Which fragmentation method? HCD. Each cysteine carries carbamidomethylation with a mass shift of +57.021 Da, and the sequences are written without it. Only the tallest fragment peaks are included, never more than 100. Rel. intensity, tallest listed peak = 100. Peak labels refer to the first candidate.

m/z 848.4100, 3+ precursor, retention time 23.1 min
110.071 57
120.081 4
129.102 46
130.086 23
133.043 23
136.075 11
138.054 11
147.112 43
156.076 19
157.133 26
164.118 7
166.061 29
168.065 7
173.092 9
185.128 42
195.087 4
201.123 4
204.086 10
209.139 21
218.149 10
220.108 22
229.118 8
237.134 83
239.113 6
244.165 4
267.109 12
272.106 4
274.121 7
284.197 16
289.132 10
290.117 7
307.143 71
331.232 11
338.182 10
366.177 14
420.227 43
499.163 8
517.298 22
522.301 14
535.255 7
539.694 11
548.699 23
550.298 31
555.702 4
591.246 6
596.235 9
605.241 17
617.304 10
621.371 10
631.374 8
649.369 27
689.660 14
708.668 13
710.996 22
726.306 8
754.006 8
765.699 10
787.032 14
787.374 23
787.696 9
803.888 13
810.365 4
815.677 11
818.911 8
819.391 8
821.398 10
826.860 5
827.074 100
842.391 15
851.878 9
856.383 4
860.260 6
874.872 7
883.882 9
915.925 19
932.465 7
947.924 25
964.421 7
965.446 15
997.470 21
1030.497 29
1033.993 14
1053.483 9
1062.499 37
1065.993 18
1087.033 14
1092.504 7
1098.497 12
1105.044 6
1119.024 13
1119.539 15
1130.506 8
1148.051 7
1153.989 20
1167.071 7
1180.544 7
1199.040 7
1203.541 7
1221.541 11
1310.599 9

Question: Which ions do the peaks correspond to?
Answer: 147.112 (y1); 307.143 (y2); 420.227 (y3); 535.255 (y4); 964.421 (y9); 617.304 (y11(2+)); 883.882 (y15(2+)); 947.924 (y16(2+)); 997.470 (y17(2+)); 1065.993 (y18(2+)); 1130.506 (y19(2+)); 754.006 (y19(3+)); 787.032 (y20(3+)); 185.128 (b2); 284.197 (b3); 550.298 (b5); 649.369 (b6); 1310.599 (b11); 818.911 (b14(2+)); 1062.499 (b19(2+)); 1119.024 (b20(2+)); 1199.040 (b21(2+)); 129.102 (y1-18); 130.086 (y1-17); 289.132 (y2-18); 290.117 (y2-17); 851.878 (y15-64(2+)); 874.872 (y15-18(2+)); 915.925 (y16-64(2+)); 1033.993 (y18-64(2+)); 1053.483 (b19-18(2+)); 157.133 (a2); 522.301 (a5); 621.371 (a6); 827.074 (p-64(3+)); 842.391 (p-18(3+)); 366.177 (int(VEH)); 110.071 (imm H); 133.043 (imm C(cam))

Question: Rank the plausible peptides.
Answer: ALVEHVKEECDRLGPGM[Oxidation]ADICK
Match confidence: very high
Runners-up: none